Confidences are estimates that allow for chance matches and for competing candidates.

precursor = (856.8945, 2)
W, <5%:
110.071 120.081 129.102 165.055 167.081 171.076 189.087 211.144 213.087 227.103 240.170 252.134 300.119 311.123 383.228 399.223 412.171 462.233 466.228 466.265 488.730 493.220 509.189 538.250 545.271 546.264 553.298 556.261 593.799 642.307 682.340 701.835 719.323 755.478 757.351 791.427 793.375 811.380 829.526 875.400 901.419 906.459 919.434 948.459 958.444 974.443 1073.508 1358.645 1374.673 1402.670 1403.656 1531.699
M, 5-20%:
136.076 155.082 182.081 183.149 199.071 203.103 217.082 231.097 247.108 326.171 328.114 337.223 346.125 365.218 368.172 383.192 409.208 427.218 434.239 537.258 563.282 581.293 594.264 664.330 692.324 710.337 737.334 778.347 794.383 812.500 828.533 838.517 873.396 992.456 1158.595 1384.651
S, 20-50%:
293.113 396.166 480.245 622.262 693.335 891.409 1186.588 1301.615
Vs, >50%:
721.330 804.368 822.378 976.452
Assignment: (pyro)-QFHPEVTPGPIDTEY
Match probability: 99%
Modifications: cyclisation to pyroglutamate on the N-terminus
Elemental formula: C79H109N17O26
Calculated mass: 1711.7730 Da
Intensity explained: 84%
Backbone bonds with an ion: 12 of 14
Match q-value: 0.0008
Source protein: Carbamoyl-phosphate synthase [ammonia], mitochondrial (CPS1, P31327)
Residues: 375-389
Protein's organism: Homo sapiens
Observed mass: 1711.774 Da
Order not shown by the fragments: Q1-H3
Matched peaks:
immonium H: 110.071
immonium F: 120.081
immonium Y: 136.076
int. PG: 155.082
y1: 182.081
int. PI-CO: 183.149
int. DT-CO: 189.087
int. DT-H2O: 199.071
int. TE-CO: 203.103
int. PI: 211.144
int. TE-H2O: 213.087
int. DT: 217.082
int. PE: 227.103
int. TE: 231.097
int. PGP: 252.134
y2-H2O: 293.113
y2: 311.123
int. PEV: 326.171
int. DTE-H2O: 328.114
int. DTE: 346.125
int. PGPI: 365.218
a3: 368.172
int. GPID: 383.192
b3: 396.166
y3: 412.171
int. PEVT: 427.218
int. PGPID: 480.245
b9²⁺: 488.730
b4: 493.220
y4-H2O: 509.189
b10²⁺: 537.258
int. PIDTE: 556.261
int. PEVTPG: 581.293
b11²⁺: 593.799
a5: 594.264
b5: 622.262
b12-H2O²⁺: 642.307
a6: 693.335
b13²⁺: 701.835
y6-H2O: 719.323
b6: 721.330
y6: 737.334
b14-H2O²⁺: 757.351
a7: 794.383
b7-H2O: 804.368
b7: 822.378
y8-H2O: 873.396
y8: 891.409
b8-H2O: 901.419
b8: 919.434
a9: 948.459
b9-H2O: 958.444
y9-H2O: 974.443
b9: 976.452
y9: 992.456
b10: 1073.508
a11: 1158.595
b11: 1186.588
b12: 1301.615
a13: 1374.673
b13-H2O: 1384.651
b13: 1402.670
b14: 1531.699

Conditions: The sample analysed here came from Homo sapiens. Sample details: extract: HLA-I bound peptides (immunoprecipitation). No protease was used to prepare these peptides. Setup: Orbitrap Fusion Lumos, HCD.